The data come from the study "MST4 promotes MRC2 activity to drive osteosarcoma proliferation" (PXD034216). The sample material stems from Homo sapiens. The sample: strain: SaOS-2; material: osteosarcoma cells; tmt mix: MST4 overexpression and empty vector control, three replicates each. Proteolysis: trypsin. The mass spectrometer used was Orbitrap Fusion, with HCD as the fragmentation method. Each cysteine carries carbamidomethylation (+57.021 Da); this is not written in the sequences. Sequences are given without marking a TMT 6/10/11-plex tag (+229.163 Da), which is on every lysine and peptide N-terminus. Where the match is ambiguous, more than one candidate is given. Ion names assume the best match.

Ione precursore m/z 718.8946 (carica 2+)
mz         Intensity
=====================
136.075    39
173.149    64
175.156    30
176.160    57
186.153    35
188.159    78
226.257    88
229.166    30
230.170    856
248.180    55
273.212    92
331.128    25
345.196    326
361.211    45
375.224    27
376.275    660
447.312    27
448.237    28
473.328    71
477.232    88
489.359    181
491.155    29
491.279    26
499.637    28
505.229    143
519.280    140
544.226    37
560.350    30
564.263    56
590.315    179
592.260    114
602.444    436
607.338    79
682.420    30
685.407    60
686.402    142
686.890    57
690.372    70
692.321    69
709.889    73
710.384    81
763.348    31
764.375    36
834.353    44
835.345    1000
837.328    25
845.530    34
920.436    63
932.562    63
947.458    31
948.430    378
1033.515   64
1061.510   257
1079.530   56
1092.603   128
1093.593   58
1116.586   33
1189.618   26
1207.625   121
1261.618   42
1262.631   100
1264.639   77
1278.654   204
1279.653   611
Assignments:
- intact tag, 230.170
- b1, 345.196
- y1, 376.275
- a2, 477.232
- y2, 489.359
- int. CSQD, 491.155
- b2, 505.229
- a3, 564.263
- b3, 592.260
- y3, 602.444
- precursor-H2O++, 709.889
- precursor-NH3++, 710.384
- b5, 835.345
- y5, 845.530
- a6, 920.436
- y6, 932.562
- b6, 948.430
- a7, 1033.515
- b7, 1061.510
Assignment: DCSQDLLK
P(correct): 0.99
Mods: only the fixed ones
Calculated mass: 1435.7747 Da
Precursor error: -0.0 ppm
Backbone bonds with an ion: 6 of 7
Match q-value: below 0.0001
Protein: Centromere protein F (CENPF, P49454)
Location: 568-575
Species: Homo sapiens